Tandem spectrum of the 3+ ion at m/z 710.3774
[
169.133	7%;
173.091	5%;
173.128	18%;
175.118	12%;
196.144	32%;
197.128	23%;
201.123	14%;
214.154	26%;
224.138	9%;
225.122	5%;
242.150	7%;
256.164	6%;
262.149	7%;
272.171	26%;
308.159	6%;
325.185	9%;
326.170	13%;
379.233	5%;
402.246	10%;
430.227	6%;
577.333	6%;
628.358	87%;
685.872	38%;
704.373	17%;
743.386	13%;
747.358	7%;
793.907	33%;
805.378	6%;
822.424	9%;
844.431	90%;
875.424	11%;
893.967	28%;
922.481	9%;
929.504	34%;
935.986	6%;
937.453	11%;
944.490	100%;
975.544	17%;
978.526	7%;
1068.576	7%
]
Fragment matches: internal TV-CO 173.128 | y1 175.118 | internal TV 201.123 | a2 214.154 | b2-H2O 224.138 | b2-NH3 225.122 | b2 242.150 | b3-H2O 325.185 | b3-NH3 326.170 | y3 402.246 | y11++ 628.358 | y12++ 685.872 | precursor-H2O+++ 704.373 | b14++ 743.386 | y14++ 793.907 | y15++ 844.431 | y16++ 893.967 | y8 929.504 | y17++ 944.490 | y9-NH3 1068.576
Proposed peptide: QITVTTDDGIRPSTIENLR (99%)
Chemical formula: C89H153N27O33
Calculated monoisotopic mass: 2128.1124 Da
Precursor error: -1.0 ppm
Matched intensity: 73%
Bond coverage: 10 of 18
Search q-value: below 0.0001
Residues whose order the peaks leave open: Q1-I2, T6-D7, G9-R11, P12-T14, I15-E16, N17-L18

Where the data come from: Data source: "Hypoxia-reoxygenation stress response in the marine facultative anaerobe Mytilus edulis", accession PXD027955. Organism: Mytilus edulis. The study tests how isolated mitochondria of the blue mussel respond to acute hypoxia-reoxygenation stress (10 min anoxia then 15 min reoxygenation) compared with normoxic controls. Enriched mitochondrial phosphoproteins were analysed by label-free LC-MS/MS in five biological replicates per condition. Recorded for this sample: material: digestive gland mitochondria; extract: phosphoprotein enrichment; treatment: hypoxia-reoxygenation (10 min anoxia, 15 min reoxygenation). Cleaved with trypsin. Mass spectrometer used: Q Exactive.